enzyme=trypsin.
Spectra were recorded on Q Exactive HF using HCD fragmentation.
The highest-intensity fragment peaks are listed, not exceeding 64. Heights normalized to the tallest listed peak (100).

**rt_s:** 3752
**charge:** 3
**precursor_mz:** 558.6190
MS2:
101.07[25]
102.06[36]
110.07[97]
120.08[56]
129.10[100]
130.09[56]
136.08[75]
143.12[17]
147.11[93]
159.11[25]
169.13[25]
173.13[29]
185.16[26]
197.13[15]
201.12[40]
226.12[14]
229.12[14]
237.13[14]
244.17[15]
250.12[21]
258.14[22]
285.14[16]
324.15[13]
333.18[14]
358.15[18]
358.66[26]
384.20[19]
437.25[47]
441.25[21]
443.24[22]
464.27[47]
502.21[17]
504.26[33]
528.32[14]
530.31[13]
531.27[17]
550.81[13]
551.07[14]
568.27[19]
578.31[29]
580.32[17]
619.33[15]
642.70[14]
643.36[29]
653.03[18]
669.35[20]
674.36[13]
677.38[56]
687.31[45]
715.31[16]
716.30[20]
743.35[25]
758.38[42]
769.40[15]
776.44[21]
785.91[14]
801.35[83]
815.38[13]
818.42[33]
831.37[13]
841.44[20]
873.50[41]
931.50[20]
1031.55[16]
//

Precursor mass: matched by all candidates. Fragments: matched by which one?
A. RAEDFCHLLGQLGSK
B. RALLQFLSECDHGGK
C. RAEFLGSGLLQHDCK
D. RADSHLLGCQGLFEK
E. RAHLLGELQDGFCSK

The answer is C. How many b and y ions does each candidate match? 1 for A, 1 for B, 8 for C, 1 for D and 2 for E.

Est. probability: 99%
Annotation: imm Q = 101.07 | imm E = 102.06 | imm H = 110.07 | imm F = 120.08 | y1-H2O = 129.10 | y1-NH3 = 130.09 | y1 = 147.11 | y2 = 250.12 | internal LGS = 258.14 | y4 = 502.21 | b4 = 504.26 | b11-NH3^2+ = 578.31 | b6 = 674.36 | y6 = 743.35 | b8 = 818.42 | b9 = 931.50